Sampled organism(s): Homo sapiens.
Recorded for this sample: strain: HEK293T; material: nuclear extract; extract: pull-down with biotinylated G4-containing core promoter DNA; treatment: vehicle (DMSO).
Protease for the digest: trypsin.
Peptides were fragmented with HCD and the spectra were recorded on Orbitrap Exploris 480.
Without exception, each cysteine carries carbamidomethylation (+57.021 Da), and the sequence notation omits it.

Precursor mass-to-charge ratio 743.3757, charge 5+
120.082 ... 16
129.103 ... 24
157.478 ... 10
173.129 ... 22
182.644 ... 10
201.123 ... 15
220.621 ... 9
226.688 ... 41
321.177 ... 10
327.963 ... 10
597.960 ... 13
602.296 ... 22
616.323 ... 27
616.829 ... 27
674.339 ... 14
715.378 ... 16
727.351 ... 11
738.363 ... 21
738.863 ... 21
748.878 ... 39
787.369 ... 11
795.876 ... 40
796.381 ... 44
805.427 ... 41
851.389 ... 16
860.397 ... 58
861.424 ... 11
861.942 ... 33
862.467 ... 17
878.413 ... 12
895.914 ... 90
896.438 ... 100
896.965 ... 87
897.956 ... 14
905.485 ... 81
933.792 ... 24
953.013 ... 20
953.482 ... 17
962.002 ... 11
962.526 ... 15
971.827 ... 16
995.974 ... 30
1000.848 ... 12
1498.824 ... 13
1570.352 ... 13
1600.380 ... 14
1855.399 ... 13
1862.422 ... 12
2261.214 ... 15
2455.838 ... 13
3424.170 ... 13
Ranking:
1) KPGGFDISLFYRDIISIAEDEDLRVHFEESSK, 90%
Mods: none | Elemental formula: C167H254N42O54 | Error: +0.0 ppm | Protein match: X-ray repair cross-complementing protein 6 (XRCC6, P12956) | Residues: 207-238 | Organism: Homo sapiens
What each peak is: 120.082 (immonium F), 129.103 (y1-H2O), 173.129 (internal IS-CO), 201.123 (internal IS), 321.177 (y3), 602.296 (b6), 616.323 (y10++), 616.829 (y10++ 13C), 715.378 (b7), 738.363 (y12++), 738.863 (y12++ 13C), 748.878 (b13++), 787.369 (y13-NH3++), 795.876 (y13++), 796.381 (y13++ 13C), 805.427 (b14++), 851.389 (y14-H2O++), 860.397 (y14++), 895.914 (y15++), 896.965 (b16-NH3++), 905.485 (b16++), 953.013 (b17-H2O++), 995.974 (y17++)